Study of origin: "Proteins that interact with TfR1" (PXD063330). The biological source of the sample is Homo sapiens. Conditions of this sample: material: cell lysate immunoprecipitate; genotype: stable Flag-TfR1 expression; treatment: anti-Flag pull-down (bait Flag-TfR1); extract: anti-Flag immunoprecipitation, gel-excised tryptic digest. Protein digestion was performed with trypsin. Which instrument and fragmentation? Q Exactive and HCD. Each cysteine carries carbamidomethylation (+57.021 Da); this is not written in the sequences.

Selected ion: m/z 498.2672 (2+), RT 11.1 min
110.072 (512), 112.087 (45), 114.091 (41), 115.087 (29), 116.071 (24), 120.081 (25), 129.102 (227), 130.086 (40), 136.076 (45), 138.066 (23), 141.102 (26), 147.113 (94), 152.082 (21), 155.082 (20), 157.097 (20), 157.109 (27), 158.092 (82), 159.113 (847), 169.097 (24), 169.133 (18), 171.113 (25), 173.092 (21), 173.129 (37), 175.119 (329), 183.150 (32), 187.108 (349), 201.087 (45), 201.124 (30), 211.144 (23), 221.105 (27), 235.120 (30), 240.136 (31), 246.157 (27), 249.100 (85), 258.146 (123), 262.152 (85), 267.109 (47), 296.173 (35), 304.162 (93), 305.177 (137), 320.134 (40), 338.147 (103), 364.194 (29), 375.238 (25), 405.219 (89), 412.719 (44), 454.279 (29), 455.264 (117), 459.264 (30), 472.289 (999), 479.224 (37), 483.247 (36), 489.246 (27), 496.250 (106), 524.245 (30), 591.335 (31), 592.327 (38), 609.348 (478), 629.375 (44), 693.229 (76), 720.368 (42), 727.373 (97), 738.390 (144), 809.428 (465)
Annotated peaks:
H immonium: 110.072
R-NH3 immonium: 112.087
y1-H2O: 157.109
y1-NH3: 158.092
a2: 159.113
b2-H2O: 169.097
internal-VA: 171.113
internal-AE-CO: 173.092
internal-LS-CO: 173.129
y1: 175.119
internal-PL-CO: 183.150
b2: 187.108
internal-AE: 201.087
internal-LS: 201.124
internal-PL: 211.144
internal-HP: 235.120
b3-H2O: 240.136
internal-EH-H2O: 249.100
b3: 258.146
y2: 262.152
internal-EH: 267.109
y5-H2O(2+): 296.173
y5(2+): 305.177
internal-AEH-H2O: 320.134
internal-AEH: 338.147
y3: 375.238
y7(2+): 405.219
y4-H2O: 454.279
y4-NH3: 455.264
y4: 472.289
a5: 496.250
b5: 524.245
y5-H2O: 591.335
y5-NH3: 592.327
y5: 609.348
y6: 738.390
y7: 809.428
Proposed sequence: SVAEHPLSR (high)
Intensity explained: 82%
Backbone bonds with an ion: 7 of 8
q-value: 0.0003
Protein match: Nucleolar pre-ribosomal-associated protein 1 (URB1, O60287)
Position in protein: 2107-2115
Order not fixed by the main ion series: S1-V2